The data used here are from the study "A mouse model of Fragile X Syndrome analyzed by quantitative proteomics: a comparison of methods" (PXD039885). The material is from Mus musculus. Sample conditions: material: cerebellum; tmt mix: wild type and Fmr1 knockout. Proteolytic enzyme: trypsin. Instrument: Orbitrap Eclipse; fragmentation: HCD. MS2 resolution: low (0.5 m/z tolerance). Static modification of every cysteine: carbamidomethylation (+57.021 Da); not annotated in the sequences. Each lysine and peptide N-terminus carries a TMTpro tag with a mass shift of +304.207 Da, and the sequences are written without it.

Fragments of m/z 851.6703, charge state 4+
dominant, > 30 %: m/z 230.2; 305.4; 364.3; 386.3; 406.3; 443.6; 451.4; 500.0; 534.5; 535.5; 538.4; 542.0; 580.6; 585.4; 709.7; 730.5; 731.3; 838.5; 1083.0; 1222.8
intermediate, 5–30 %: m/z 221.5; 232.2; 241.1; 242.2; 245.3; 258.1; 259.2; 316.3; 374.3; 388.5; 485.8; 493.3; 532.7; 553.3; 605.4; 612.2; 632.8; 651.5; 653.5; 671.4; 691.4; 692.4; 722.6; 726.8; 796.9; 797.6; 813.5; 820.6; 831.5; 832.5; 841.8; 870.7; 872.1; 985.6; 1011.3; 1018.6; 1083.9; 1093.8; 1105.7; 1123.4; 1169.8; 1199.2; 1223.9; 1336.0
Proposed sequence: TQPVTFDEIQEVEEEGVSPM(ox)EEEK [0.99]
Mods: oxidation on M20
Theoretical neutral mass: 3402.6522 Da
Precursor error: -0.0 ppm
Backbone bonds with an ion: 14 of 23
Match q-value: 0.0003
Measured neutral mass: 3402.652 Da
Peaks accounted for:
406.3  b1
451.4  y1
534.5  b2
535.5  b2 M+1
542.0  y6²⁺
580.6  y2
585.4  y7²⁺
709.7  y3
730.5  b4
820.6  y4-H2O
831.5  b5
838.5  y4
985.6  y5
1083.0  y6 or y16-H2O²⁺
1093.8  b7
1169.8  y7
1222.8  b8
1223.9  b8 M+1
1336.0  b9